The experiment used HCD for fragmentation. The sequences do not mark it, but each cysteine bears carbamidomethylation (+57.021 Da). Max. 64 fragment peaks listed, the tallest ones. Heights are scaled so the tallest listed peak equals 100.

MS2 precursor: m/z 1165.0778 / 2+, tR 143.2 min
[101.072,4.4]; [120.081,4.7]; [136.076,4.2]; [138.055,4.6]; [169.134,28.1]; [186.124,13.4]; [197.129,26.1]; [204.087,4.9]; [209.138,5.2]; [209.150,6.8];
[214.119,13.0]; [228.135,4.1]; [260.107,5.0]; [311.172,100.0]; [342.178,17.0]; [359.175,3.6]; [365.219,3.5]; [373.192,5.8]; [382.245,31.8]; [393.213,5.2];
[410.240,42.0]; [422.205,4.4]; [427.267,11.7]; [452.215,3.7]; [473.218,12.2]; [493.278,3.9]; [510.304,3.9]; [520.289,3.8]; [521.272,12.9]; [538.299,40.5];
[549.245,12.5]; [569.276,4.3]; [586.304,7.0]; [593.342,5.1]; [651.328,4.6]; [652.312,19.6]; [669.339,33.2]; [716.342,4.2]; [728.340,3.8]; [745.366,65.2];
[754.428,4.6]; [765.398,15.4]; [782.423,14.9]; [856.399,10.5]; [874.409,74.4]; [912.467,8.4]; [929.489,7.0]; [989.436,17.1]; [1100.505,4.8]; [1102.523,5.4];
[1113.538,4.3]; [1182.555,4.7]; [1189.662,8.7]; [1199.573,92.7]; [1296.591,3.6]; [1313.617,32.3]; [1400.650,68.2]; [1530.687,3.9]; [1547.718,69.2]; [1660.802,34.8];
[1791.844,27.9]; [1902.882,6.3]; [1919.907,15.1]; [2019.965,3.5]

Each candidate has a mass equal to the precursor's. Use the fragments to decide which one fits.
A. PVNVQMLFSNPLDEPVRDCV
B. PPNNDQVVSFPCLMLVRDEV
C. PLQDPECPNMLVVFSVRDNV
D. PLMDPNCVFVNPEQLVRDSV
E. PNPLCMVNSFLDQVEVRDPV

A

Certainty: 98%
What each peak is:
immonium Q 101.072
immonium F 120.081
a2 169.134
internal-VN-CO 186.124
b2 197.129
internal-VN 214.119
internal-VQ 228.135
y2-H2O 260.107
b3 311.172
internal-NVQ 342.178
internal-VQM 359.175
internal-QML 373.192
a4 382.245
b4-NH3 393.213
b4 410.240
internal-NVQM 473.218
a5 510.304
b5-H2O 520.289
b5-NH3 521.272
b5 538.299
y4 549.245
b6-H2O 651.328
b6-NH3 652.312
b6 669.339
y6-NH3 728.340
y6 745.366
a7 754.428
b7-NH3 765.398
b7 782.423
y7-H2O 856.399
y7 874.409
b8-NH3 912.467
b8 929.489
y8 989.436
y9 1102.523
b10-NH3 1113.538
y10-NH3 1182.555
y10 1199.573
y11-NH3 1296.591
y11 1313.617
y12 1400.650
y13-NH3 1530.687
y13 1547.718
y14 1660.802
y15 1791.844
y16-NH3 1902.882
y16 1919.907